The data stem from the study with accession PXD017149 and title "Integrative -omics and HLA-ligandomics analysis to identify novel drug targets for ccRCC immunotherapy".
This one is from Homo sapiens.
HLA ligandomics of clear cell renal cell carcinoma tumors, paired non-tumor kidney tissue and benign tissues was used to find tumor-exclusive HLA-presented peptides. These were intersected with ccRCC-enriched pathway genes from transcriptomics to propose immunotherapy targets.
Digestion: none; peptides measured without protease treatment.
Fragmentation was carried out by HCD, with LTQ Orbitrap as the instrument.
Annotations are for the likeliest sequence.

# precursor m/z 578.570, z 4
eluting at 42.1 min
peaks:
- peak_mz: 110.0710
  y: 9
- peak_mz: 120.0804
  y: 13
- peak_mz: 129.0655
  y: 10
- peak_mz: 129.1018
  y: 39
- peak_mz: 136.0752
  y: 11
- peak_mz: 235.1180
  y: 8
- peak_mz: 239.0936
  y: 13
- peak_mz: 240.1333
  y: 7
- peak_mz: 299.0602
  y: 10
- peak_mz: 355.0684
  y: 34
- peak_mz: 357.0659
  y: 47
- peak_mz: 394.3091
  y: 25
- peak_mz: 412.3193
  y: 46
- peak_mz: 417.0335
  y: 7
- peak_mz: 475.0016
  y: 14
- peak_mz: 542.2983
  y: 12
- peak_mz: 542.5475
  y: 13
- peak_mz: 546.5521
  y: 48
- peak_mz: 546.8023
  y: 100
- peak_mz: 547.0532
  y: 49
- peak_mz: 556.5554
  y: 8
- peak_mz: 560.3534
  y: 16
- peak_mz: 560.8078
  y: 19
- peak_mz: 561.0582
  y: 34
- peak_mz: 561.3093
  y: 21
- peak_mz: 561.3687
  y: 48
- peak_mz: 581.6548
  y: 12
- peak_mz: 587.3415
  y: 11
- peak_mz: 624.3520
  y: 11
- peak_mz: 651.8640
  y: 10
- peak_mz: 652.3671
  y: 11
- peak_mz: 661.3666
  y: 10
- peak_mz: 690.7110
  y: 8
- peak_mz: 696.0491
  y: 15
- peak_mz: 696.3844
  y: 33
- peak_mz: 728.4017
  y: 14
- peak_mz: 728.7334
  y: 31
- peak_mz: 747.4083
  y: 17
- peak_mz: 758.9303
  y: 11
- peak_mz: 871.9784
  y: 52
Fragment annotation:
ion	m/z
y9²⁺	587.3415
y10²⁺ +E	651.8640
y12²⁺ +TI	758.9303
y14²⁺ +PE	871.9784
y14³⁺	581.6548
y15³⁺ +K	624.3520
y17³⁺ +SQ	696.0491
y18³⁺ +P	728.4017
y18⁴⁺	546.5521
y19³⁺ +G	747.4083
y19⁴⁺	560.8078
b2 +AG	129.0655
imm F	120.0804
y18⁴⁺ isotope	546.8023
y18⁴⁺ 2nd isotope	547.0532
y19⁴⁺ isotope	561.0582
y19⁴⁺ 2nd isotope	561.3093
y10²⁺ isotope	652.3671
y17³⁺ isotope	696.3844
y18³⁺ isotope	728.7334
Candidates: {"AGPSQKPETIELRTFQRKPQ": 0.90}
Modified residues: none
Theoretical neutral mass: 2310.2444 Da
Share of listed intensity explained: 57%
Backbone bonds with an ion: 8 of 19
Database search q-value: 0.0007
Source protein: Thrombospondin-4 (THBS4, P35443)
Protein positions: 161-180
Species: Homo sapiens
Observed mass: 2310.251 Da